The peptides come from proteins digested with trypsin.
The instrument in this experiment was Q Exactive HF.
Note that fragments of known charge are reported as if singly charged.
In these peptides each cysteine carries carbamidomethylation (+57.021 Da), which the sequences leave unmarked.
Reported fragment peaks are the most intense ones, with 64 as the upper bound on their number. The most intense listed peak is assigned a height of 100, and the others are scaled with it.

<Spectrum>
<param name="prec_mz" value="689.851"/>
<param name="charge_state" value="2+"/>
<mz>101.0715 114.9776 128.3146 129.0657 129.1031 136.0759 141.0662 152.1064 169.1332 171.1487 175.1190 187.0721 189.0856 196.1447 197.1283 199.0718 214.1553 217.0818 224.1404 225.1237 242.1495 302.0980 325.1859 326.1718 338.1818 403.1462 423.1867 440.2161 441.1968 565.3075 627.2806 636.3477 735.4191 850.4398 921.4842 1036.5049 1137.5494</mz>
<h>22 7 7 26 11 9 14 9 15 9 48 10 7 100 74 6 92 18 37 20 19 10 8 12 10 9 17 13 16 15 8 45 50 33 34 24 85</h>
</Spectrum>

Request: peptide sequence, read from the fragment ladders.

The 2+ precursor ion, m/z 689.851, has neutral mass 1377.687 Da.

y series, C-terminal residue first, counted from water plus a proton (19.018):
y1 175.1190: +156.1012 = R
y2 338.1818: +163.0628 = Y
y4 565.3075: +227.1257 = tentatively A + R, or L/I + N, or Q + V, order unknown
y5 636.3477: +71.0402 = A
y6 735.4191: +99.0714 = V
y7 850.4398: +115.0207 = D
y8 921.4842: +71.0444 = A
y9 1036.5049: +115.0207 = D
y10 1137.5494: +101.0445 = T
What remains between the final y ion and the whole peptide (MH+)? 241.15 = tentatively L/I + Q, order unknown

Sequence with mass gaps: <241.15>TDADVA<227.1257>YR.

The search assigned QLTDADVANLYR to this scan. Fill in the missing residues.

Gap 241.15 -> QL (241.143)
Gap 227.1257 -> NL (227.127)
The peptide's calculated mass is 1377.689 Da.

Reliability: almost certain
Fragment matches:
ion	m/z
a1	101.0715
immonium Y	136.0759
y1	175.1190
int. DA	187.0721
int. TD-CO	189.0856
int. TD-H2O	199.0718
a2	214.1553
int. TD	217.0818
b2-H2O	224.1404
b2-NH3	225.1237
b2	242.1495
int. DAD	302.0980
b3-H2O	325.1859
b3-NH3	326.1718
y2	338.1818
int. TDAD	403.1462
b4-H2O	440.2161
b4-NH3	441.1968
y4	565.3075
y5	636.3477
y6	735.4191
y7	850.4398
y8	921.4842
y9	1036.5049
y10	1137.5494